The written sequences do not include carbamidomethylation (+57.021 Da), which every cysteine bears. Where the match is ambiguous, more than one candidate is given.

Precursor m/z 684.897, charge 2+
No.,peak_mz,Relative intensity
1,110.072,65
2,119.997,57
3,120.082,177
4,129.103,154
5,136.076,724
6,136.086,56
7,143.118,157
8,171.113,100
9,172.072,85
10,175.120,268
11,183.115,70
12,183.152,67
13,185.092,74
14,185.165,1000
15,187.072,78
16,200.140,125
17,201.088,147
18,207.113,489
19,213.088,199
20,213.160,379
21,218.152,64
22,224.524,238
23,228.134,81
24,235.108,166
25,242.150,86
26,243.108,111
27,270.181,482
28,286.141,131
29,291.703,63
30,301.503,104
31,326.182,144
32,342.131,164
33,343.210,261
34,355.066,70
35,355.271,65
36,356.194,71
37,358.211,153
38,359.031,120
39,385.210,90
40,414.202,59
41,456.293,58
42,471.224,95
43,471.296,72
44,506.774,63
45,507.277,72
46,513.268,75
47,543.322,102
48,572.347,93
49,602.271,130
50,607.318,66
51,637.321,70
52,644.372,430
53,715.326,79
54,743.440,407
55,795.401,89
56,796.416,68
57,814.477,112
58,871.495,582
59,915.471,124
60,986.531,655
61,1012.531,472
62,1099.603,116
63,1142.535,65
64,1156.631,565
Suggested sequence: IVGLDGAVTSLPAR (confidence 99%)
PTMs: none; Monoisotopic mass: 1367.7773 Da; Cleavages seen: 11 of 13; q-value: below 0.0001; Precursor neutral mass: 1367.779 Da; Residues the ladder does not order: I1-V2, P12-A13
Identified fragments:
- int GL-CO, 143.118
- int GL, 171.113
- y1, 175.120
- a2, 185.165
- b2, 213.160
- int GAV, 228.134
- b3, 270.181
- int GLD, 286.141
- y3-NH3, 326.182
- y3, 343.210
- int VGLD, 385.210
- y4, 456.293
- y5, 543.322
- y6, 644.372
- y7, 743.440
- y8, 814.477
- y9, 871.495
- y10, 986.531
- y11, 1099.603
- y12, 1156.631

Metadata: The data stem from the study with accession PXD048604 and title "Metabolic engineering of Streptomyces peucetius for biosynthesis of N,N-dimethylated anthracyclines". The material is from Streptomyces peucetius subsp. caesius. Peptides were produced with trypsin as the protease. Mass spectrometer: Q Exactive HF. Fragmentation method: HCD.